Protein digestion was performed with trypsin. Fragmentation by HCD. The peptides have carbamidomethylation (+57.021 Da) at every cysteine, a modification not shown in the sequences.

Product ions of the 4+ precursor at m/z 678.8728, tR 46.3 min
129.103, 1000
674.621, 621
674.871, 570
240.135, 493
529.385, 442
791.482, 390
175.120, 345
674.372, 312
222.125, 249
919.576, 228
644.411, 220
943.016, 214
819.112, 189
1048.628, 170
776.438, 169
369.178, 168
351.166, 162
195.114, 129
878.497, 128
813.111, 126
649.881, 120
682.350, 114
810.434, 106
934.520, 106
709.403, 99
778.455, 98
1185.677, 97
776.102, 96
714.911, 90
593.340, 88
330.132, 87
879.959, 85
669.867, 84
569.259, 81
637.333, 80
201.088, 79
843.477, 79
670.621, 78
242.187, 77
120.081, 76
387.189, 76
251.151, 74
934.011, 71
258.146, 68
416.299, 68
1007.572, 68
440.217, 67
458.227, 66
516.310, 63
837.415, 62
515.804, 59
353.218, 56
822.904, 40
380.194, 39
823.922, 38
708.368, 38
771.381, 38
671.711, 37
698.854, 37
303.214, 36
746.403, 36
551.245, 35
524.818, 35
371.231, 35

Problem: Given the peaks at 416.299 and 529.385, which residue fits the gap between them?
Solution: gap=113.086; residue=leucine or isoleucine (L/I); residue mass=113.084

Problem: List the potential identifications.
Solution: EKEAELKEAEKELHEKFDLLKR
Match confidence: 99%
Other contenders: none in contention

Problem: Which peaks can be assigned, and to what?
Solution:
120.081 → F immonium
175.120 → y1
201.088 → int(EA)
240.135 → b2-H2O
242.187 → int(LK)
251.151 → int(LH)
258.146 → b2
303.214 → y2
330.132 → int(EAE)
353.218 → int(ELK-H2O)
369.178 → b3-H2O
371.231 → int(ELK)
380.194 → int(ELH)
387.189 → b3
416.299 → y3
440.217 → b4-H2O
458.227 → b4
515.804 → y8-H2O 2+
516.310 → y8-H2O 2+ iso1
524.818 → y8 2+
529.385 → y4
569.259 → b5-H2O
593.340 → y9 2+
644.411 → y5
649.881 → y10 2+
671.711 → y16 3+
674.372 → p-H2O 4+
674.621 → p-NH3 4+
674.871 → p-NH3 4+ iso1
682.350 → b6-H2O
698.854 → b12-H2O 2+
709.403 → y17 3+
776.102 → y19 3+
776.438 → y19 3+ iso1
778.455 → y12 2+
791.482 → y6
810.434 → b7-H2O
819.112 → y20 3+
823.922 → b14-H2O 2+
878.497 → y14 2+
919.576 → y7
934.011 → y15-H2O 2+
934.520 → y15-H2O 2+ iso1
943.016 → y15 2+
1048.628 → y8
1185.677 → y9

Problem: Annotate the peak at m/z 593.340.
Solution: Assignment for m/z 593.340: y9 2+, i.e. the last 9 residues (HEKFDLLKR), charge 2+.